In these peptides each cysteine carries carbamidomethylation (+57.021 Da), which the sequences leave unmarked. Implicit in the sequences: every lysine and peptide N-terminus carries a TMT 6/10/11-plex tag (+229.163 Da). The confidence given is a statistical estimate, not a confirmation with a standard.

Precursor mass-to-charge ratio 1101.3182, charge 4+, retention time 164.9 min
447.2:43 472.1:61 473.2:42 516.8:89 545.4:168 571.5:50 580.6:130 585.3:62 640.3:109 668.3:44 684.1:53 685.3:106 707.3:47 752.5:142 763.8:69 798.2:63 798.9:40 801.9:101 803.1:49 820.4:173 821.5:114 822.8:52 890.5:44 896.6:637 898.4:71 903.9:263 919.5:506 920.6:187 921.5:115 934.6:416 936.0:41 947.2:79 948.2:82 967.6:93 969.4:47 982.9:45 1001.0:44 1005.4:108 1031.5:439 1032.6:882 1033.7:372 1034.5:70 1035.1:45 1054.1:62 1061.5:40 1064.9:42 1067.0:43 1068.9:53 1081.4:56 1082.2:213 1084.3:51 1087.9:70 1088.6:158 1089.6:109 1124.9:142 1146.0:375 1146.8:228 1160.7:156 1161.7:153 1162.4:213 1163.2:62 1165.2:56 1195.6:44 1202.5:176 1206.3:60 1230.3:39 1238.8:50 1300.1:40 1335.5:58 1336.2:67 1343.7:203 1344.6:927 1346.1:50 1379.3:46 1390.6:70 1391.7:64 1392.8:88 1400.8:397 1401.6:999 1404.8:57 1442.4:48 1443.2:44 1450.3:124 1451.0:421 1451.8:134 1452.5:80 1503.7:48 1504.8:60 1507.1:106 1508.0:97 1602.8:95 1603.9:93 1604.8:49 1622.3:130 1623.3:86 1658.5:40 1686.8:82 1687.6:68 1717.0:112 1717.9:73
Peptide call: TDCTLVIGAN[+0.9840]DIVNPDALDNPASPIANMPVIHAWEAK
Probability correct: 90%
Alternatives: -
Modified residues: deamidation on N10
Calculated monoisotopic mass: 4401.2391 Da
Error: +1.1 ppm
Intensity explained: 48%
Bond coverage: 15 of 36
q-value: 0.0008
Protein match: NAD(P) transhydrogenase, mitochondrial (PAPYR_8461, B0F474)
Measured neutral mass: 4401.244 Da
Stretches of unproven order: T1-T4, N10-D11, P15-A17, D19-N20, P21-A22, P24-K37
Identified fragments: 903.9 -> y14²⁺ | 947.2 -> y15²⁺ | 1031.5 -> y17²⁺ | 1146.0 -> y19²⁺ | 1202.5 -> y20²⁺ | 1343.7 -> y23²⁺ | 896.6 -> y23³⁺ | 1400.8 -> y24²⁺ | 934.6 -> y24³⁺ | 1450.3 -> y25²⁺ | 1507.1 -> y26²⁺ | 707.3 -> b4 | 820.4 -> b5 | 919.5 -> b6 | 1032.6 -> b7 | 516.8 -> b7²⁺ | 545.4 -> b8²⁺ | 1160.7 -> b9 | 1390.6 -> b11 | 1503.7 -> b12 | 752.5 -> b12²⁺ | 1602.8 -> b13 | 1392.8 -> y10-H2O | 801.9 -> y20³⁺ or b13²⁺ | 1717.0 -> b31²⁺ or b14 | 821.5 -> b5 13C | 920.6 -> b6 13C | 1033.7 -> b7 13C | 1391.7 -> b11 13C | 1603.9 -> b13 13C

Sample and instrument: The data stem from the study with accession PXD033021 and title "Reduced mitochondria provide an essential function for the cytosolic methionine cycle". The sample comes from Paratrimastix pyriformis. Sample details: material: cells; tmt channels: differential centrifugation subcellular fractions (LOPIT). Cleavage enzyme: trypsin. The peptide ions were fragmented by CID; the mass spectrometer was Orbitrap Fusion. Expect fragment mass errors of up to 0.5 m/z.